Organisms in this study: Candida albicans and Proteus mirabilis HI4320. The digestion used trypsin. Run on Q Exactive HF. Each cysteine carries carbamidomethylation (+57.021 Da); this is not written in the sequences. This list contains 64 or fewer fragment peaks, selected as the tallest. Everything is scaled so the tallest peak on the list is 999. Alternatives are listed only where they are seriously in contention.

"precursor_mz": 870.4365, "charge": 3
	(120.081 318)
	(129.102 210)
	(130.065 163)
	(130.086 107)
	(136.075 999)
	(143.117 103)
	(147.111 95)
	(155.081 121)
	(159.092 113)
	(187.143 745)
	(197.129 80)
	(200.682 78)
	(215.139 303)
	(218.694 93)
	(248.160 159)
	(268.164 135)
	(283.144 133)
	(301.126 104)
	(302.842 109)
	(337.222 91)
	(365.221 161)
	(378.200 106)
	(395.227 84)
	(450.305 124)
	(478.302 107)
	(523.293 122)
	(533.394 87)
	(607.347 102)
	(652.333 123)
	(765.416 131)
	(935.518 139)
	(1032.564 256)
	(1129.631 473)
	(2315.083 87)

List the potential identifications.
TIYFYNWTEYVPPGLLEQFTK, probability 99%

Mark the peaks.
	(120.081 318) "imm(F)"
	(129.102 210) "y1-H2O"
	(130.065 163) "?"
	(130.086 107) "y1-NH3"
	(136.075 999) "imm(Y)"
	(143.117 103) "?"
	(147.111 95) "y1"
	(155.081 121) "int. PG"
	(159.092 113) "imm(W)"
	(187.143 745) "a2"
	(197.129 80) "b2-H2O"
	(200.682 78) "?"
	(215.139 303) "b2"
	(218.694 93) "?"
	(248.160 159) "y2"
	(268.164 135) "int. PGL"
	(283.144 133) "?"
	(301.126 104) "?"
	(302.842 109) "?"
	(337.222 91) "?"
	(365.221 161) "?"
	(378.200 106) "b3"
	(395.227 84) "y3"
	(450.305 124) "?"
	(478.302 107) "int. PPGLL"
	(523.293 122) "y4"
	(533.394 87) "?"
	(607.347 102) "int. PPGLLE"
	(652.333 123) "y5"
	(765.416 131) "y6"
	(935.518 139) "y8"
	(1032.564 256) "y9"
	(1129.631 473) "y10"
	(2315.083 87) "?"

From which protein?
Putrescine-binding periplasmic protein (potD, B4EYH9, Proteus mirabilis), residues 27 to 47.